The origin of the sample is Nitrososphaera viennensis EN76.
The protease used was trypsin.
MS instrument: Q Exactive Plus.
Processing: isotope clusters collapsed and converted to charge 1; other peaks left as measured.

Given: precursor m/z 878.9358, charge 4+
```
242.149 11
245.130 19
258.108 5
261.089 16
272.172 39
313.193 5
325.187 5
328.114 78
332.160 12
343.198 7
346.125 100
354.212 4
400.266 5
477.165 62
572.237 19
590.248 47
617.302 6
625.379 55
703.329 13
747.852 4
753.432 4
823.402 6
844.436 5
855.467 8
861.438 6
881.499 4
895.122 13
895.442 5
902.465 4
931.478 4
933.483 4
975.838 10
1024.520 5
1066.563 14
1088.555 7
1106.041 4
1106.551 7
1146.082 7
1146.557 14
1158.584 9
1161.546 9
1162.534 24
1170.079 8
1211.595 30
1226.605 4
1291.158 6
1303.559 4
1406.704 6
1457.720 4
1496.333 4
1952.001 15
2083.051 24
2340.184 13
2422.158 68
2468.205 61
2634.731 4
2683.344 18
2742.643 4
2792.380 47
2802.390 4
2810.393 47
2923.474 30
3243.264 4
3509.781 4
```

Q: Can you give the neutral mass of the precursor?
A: The neutral mass is 3511.714 Da, from (m/z − 1.00728) × 4.

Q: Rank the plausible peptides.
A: DTEMLIQTIEQQMSGRGGLTQEGQQQPQKPR
Confidence: firm

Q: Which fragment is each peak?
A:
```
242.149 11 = int IQ
245.130 19 = int ML
258.108 5 = int EQ
261.089 16 = int EM
272.172 39 = y2+
313.193 5 = y5++
325.187 5 = int IQT-H2O
328.114 78 = b3-H2O+
332.160 12 = none
343.198 7 = int IQT
346.125 100 = b3+
354.212 4 = int PQK
400.266 5 = y3+
477.165 62 = b4+
572.237 19 = b5-H2O+
590.248 47 = b5+
617.302 6 = none
625.379 55 = y5+
703.329 13 = b6+
747.852 4 = none
753.432 4 = y6+
823.402 6 = y22+++
844.436 5 = none
855.467 8 = none
861.438 6 = none
881.499 4 = y7+
895.122 13 = none
895.442 5 = none
902.465 4 = none
931.478 4 = none
933.483 4 = none
975.838 10 = none
1024.520 5 = none
1066.563 14 = y9+
1088.555 7 = none
1106.041 4 = y20++
1106.551 7 = y20++ iso1
1146.082 7 = none
1146.557 14 = none
1158.584 9 = none
1161.546 9 = none
1162.534 24 = none
1170.079 8 = y21++
1211.595 30 = none
1226.605 4 = none
1291.158 6 = y23++
1303.559 4 = none
1406.704 6 = y12-H2O+
1457.720 4 = none
1496.333 4 = none
1952.001 15 = y18+
2083.051 24 = y19+
2340.184 13 = none
2422.158 68 = none
2468.205 61 = y22+
2634.731 4 = none
2683.344 18 = none
2742.643 4 = none
2792.380 47 = y25-H2O+
2802.390 4 = none
2810.393 47 = y25+
2923.474 30 = y26+
3243.264 4 = none
3509.781 4 = none
```

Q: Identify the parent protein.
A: Putative 3-isopropylmalate dehydratase (NVIE_009730, A0A060HNQ9), residues 212 to 242.